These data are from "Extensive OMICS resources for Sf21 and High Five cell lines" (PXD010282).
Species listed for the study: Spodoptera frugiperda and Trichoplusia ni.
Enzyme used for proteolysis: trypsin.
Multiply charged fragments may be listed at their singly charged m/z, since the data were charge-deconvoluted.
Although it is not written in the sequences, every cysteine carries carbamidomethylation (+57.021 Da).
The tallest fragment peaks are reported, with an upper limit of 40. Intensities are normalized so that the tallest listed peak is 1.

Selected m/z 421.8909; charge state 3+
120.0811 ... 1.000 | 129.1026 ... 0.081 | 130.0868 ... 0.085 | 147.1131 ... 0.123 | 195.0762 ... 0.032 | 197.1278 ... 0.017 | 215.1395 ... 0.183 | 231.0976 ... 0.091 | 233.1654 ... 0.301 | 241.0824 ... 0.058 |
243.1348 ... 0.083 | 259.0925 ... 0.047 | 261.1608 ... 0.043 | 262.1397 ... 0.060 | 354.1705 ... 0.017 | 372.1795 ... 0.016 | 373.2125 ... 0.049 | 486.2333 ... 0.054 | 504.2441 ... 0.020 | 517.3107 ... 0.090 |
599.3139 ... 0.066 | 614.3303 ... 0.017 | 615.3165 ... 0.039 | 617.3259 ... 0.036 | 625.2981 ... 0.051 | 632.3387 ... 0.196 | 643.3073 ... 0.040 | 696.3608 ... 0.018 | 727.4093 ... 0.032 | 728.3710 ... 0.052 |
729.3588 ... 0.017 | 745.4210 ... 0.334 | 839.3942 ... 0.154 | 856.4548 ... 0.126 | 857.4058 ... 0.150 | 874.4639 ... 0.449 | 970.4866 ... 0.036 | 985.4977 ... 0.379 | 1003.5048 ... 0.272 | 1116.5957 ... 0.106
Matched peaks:
immonium F: 120.0811
y1-H2O: 129.1026
y1-NH3: 130.0868
y1: 147.1131
internal LE-CO: 215.1395
internal EE-CO: 231.0976
a2: 233.1654
internal EE-H2O: 241.0824
internal LE: 243.1348
internal EE: 259.0925
b2: 261.1608
y2: 262.1397
internal LEE: 372.1795
y6²⁺: 373.2125
internal DRVD: 486.2333
y4: 517.3107
y5-NH3: 615.3165
y6-H2O: 727.4093
y6: 745.4210
y7-H2O: 856.4548
y7: 874.4639
b8-NH3: 985.4977
y8: 1003.5048
y9: 1116.5957
Peptide call: FLEELDRVDK (99%)
Mods: none
Elemental formula: C56H90N14O19
Calculated monoisotopic mass: 1262.6507 Da
Matched intensity: 82%
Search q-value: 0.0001
Neutral mass: 1262.651 Da